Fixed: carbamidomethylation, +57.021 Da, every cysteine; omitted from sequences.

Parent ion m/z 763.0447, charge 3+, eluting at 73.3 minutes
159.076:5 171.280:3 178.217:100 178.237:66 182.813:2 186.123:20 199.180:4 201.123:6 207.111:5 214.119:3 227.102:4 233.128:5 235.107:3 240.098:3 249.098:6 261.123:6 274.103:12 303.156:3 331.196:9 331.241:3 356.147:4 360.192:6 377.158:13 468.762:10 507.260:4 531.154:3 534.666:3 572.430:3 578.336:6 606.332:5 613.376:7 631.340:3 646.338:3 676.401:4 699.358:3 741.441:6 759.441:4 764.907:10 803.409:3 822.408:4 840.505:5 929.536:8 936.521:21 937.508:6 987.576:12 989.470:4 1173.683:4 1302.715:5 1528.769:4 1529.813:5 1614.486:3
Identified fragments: 613.376 y6, 741.441 y7, 840.505 y8, 987.576 y9, 1173.683 y11, 1302.715 y12, 764.907 y14(2+), 159.076 b2, 274.103 b3, 578.336 y11-H2O(2+)
Call: SADIEQDPEESVFVQGVGRPK
Reliability: firm
Formula: C98H155N27O36
Intensity explained: 16%
Bond coverage: 9 of 20
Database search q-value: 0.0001
Residues whose order the peaks leave open: S1-A2, I4-D7, P8-E9, S11-V12, G16-K21

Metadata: The sample analysed here came from Arabidopsis thaliana. Sample conditions: strain: Col-0; method: IP-MS, 140 min gradient, Orbitrap. Digestion enzyme: trypsin. Fragmentation: HCD.